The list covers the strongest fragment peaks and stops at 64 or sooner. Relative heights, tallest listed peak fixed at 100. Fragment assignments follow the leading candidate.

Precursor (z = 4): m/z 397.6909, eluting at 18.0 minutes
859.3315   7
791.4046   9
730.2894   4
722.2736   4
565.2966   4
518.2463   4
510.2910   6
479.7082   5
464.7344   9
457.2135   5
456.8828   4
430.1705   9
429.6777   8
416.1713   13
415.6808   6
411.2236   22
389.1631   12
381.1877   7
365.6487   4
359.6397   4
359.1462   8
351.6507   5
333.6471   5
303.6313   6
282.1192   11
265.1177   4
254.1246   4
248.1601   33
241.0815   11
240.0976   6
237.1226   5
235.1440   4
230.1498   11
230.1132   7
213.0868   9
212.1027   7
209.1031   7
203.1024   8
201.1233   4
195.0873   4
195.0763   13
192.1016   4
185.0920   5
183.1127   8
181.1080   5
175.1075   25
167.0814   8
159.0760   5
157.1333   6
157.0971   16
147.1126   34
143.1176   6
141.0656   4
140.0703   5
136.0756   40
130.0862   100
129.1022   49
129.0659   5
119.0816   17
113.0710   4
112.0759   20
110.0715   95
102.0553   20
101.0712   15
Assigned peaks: y1 +K = 147.1126, y2 +T = 248.1601, y3 +Y = 411.2236, y4 +V = 510.2910, y7 +GSH = 791.4046, y8^2+ +H = 464.7344, b2 +TT = 203.1024, y1-H2O = 129.1022, y1-NH3 = 130.0862, y2-H2O = 230.1498, b2-H2O = 185.0920, a2 = 175.1075, int(AH-CO) = 181.1080, int(HG) = 195.0873, int(AH) = 209.1031, int(TQ-H2O) = 212.1027, int(TQ) = 230.1132, int(YT-CO) = 237.1226, int(YT) = 265.1177, int(HGS) = 282.1192, int(GSHV) = 381.1877, immonium Q = 101.0712, immonium E = 102.0553, immonium H = 110.0715, immonium Y = 136.0756
Call: TTQEEAHGSHVYTK (very strong)
Elemental formula: C67H102N20O25 | Calculated mass: 1586.7325 Da | Cleavages seen: 7 of 13 | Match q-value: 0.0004 | Organism: Equus caballus

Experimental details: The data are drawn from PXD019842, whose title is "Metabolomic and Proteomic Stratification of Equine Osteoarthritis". In terms of species, the sample is from Equus caballus. Experimental condition: material: synovial fluid; extract: ProteoMiner depleted. The sample was digested using trypsin. Acquisition was done on Q Exactive.